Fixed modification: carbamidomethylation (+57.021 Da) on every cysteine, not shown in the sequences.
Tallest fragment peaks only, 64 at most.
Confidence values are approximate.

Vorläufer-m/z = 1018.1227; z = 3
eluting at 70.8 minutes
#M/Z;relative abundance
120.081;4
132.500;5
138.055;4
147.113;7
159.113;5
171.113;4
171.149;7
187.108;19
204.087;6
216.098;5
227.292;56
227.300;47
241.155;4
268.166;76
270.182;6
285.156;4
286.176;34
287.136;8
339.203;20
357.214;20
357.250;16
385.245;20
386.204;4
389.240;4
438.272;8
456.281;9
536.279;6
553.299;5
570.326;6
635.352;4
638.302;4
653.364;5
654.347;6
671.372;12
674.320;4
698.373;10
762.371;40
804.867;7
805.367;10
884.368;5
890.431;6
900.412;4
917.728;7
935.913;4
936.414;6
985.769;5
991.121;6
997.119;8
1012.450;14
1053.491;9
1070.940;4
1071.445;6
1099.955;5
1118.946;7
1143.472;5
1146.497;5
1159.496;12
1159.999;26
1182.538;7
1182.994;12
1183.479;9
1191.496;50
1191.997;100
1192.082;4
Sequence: VSVVANTPSGPVEAFDFDEYQPEM(+15.99)LEK, carrying a potassium ion in place of a proton (+37.956 Da) at an undetermined site (probable, 90%)
Protein's organism: Homo sapiens
Assigned peaks: {"y1": 147.11, "y3": 389.24, "y4": 536.28, "y6": 762.37, "y7": 890.43, "y8": 1053.49, "y9": 1182.54, "y17++": 1070.94, "y20++": 1191.50, "b2": 187.11, "b3": 286.18, "b4": 385.25, "b5": 456.28, "b6": 570.33, "b7": 671.37, "y6-CH4SO": 698.37, "y20-CH4SO++": 1159.50, "y20-NH3++": 1182.99, "b3-H2O": 268.17, "b5-H2O": 438.27, "b6-NH3": 553.30, "b7-H2O": 653.36, "b7-NH3": 654.35, "a2": 159.11, "a4": 357.25, "p-NH3+++": 1012.45, "int(VA)": 171.11, "int(NT)": 216.10, "int(VVA)": 270.18, "int(VAN)": 285.16, "int(ANT)": 287.14, "int(SVVA)": 357.21, "int(VANT)": 386.20, "imm. F": 120.08, "y17++ isotope": 1071.45, "y20-CH4SO++ isotope": 1160.00, "y20++ isotope": 1192.00}

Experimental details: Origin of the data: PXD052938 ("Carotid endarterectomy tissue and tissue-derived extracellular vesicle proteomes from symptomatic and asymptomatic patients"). The biological material was derived from Homo sapiens. Proteolysis was carried out with trypsin. Acquired on Orbitrap Exploris 480 with HCD.